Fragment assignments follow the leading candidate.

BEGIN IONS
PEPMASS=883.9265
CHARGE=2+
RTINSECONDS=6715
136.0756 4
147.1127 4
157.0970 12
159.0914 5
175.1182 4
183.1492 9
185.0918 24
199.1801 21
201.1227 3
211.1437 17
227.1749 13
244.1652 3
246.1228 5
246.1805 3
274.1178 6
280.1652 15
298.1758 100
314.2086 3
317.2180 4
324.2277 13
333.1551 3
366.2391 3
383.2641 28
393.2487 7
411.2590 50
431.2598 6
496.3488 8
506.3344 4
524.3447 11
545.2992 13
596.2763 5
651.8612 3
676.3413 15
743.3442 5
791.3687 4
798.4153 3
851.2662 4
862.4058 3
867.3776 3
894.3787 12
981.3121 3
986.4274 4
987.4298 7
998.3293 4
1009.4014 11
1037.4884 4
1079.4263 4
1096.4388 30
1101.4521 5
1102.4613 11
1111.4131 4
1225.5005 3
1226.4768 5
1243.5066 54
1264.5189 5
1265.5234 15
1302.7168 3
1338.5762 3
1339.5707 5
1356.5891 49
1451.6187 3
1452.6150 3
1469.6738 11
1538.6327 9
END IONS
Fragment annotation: 147.11 -> y1 +K, 246.18 -> y2 +V, 317.22 -> y3 +A, 431.26 -> y4 +N, 545.30 -> y5 +N, 676.34 -> y6 +M, 791.37 -> y7 +D, 894.38 -> y8 +C, 1009.40 -> y9 +D, 1096.44 -> y10 +S, 1243.51 -> y11 +F, 1356.59 -> y12 +I, 1469.67 -> y13 +I, 185.09 -> b2 +SP, 298.18 -> b3 +L, 411.26 -> b4 +I, 524.34 -> b5 +I, 1225.50 -> y11-H2O, 1226.48 -> y11-NH3, 1338.58 -> y12-H2O, 1339.57 -> y12-NH3, 280.17 -> b3-H2O, 393.25 -> b4-H2O, 506.33 -> b5-H2O, 157.10 -> a2, 383.26 -> a4, 496.35 -> a5, 183.15 -> internal-PL-CO, 211.14 -> internal-PL, 324.23 -> internal-PLI
Interpretation: SPLIIFSDCDMNNAVK (confidence 99%)
Modified residues: none
Elemental formula: C76H123N19O25S2
Monoisotopic mass: 1765.8379 Da
Share of listed intensity explained: 74%
Cleavages seen: 14 of 15
Source protein: 4-trimethylaminobutyraldehyde dehydrogenase (ALDH9A1, P49189)
Protein positions: 259-274
Protein's organism: Homo sapiens
Measured neutral mass: 1765.838 Da
Order not fixed by the main ion series: S1-P2
Probably mixed in: LISWYDNEFGYSNR (2+, m/z 882.41): 175.12 -> y1, 227.17 -> b2, 314.21 -> b3, 596.28 -> y5, 743.34 -> y6, 986.43 -> y8, 1101.45 -> y9, 1264.52 -> y10

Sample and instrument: Sample organism: Homo sapiens. Proteins were subjected to digestion with trypsin. Spectra were acquired by HCD fragmentation; the instrument was Q Exactive HF.